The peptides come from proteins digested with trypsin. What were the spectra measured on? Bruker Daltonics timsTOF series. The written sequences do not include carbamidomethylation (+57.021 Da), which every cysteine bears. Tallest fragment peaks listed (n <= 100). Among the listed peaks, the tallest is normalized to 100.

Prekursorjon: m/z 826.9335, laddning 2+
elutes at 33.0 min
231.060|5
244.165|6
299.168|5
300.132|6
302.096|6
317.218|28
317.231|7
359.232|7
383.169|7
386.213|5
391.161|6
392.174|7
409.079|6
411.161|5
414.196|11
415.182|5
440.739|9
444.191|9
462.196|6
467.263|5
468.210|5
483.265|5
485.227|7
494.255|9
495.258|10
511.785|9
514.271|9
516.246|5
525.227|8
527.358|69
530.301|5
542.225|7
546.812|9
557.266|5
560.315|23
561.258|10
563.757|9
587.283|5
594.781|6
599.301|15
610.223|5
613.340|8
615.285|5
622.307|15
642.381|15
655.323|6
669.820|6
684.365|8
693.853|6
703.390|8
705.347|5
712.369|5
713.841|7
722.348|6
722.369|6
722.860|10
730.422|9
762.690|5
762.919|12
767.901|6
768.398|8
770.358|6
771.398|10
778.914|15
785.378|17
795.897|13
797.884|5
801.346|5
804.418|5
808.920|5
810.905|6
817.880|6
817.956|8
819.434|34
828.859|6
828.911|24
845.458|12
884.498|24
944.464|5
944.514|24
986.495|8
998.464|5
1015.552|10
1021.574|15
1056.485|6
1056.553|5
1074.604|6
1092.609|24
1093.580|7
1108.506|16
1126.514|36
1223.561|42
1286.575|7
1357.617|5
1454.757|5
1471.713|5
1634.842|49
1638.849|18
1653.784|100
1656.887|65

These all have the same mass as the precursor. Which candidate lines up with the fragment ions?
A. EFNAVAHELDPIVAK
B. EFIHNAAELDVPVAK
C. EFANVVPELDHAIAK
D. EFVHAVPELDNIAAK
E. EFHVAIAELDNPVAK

Answer: A
Matched b and y ion counts: 13 for A, 1 for B, 4 for C, 0 for D and 2 for E.

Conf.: 99%
Labelled peaks:
317.218,y3+
391.161,b3+
444.191,b4-H2O+
462.196,b4+
527.358,y5+
546.812,y10++
561.258,b5+
563.757,b10++
615.285,b6-NH3+
642.381,y6+
884.498,y8+
1021.574,y9+
1074.604,y10-H2O+
1092.609,y10+
1108.506,b10-H2O+
1126.514,b10+
1223.561,b11+